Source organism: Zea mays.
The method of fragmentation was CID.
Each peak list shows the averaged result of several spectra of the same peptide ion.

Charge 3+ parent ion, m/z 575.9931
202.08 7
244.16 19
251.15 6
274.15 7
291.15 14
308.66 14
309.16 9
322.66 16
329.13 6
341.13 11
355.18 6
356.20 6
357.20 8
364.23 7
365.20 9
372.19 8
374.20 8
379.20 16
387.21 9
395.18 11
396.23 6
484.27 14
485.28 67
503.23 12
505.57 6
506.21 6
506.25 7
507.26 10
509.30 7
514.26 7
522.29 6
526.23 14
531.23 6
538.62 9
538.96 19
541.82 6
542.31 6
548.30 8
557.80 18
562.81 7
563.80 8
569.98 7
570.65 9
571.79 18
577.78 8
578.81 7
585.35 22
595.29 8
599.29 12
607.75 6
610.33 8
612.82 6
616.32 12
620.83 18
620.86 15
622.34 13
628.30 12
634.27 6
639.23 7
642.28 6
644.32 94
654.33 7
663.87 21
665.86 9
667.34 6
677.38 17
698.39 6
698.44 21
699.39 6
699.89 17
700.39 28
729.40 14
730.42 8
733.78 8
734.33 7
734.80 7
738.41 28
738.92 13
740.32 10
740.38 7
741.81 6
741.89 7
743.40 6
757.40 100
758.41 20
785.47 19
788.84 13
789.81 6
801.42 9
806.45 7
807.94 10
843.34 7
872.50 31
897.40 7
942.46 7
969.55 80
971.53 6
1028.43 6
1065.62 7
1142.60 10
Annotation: y2+ = 244.16, y5+ = 585.35, y6+ = 698.44, y7+ = 785.47, y8+ = 872.50, y9+ = 969.55, y9++ = 485.28, y10++ = 541.82, y13++ = 738.41, b2+ = 251.15, b3+ = 379.20, b4+ = 507.26, b5+ = 644.32, b5++ = 322.66, b6+ = 757.40, b11++ = 620.83, b12++ = 677.38, b13++ = 741.89, y10-NH3+ = 1065.62, y12-NH3++ = 665.86, y13-H2O++ = 729.40, b6-NH3+ = 740.38, b9-NH3++ = 506.25, a5+ = 616.32, prec-H2O+++ = 569.98, internal-PSSIV = 484.27, internal-HQQH = 531.23, y13++ 13C = 738.92, b6+ 13C = 758.41
Top candidate: LHQQHLPSSIVIEPK (high, 99%)
Modifications: none | Elemental formula: C78H128N22O22 | Calculated mass: 1724.9574 Da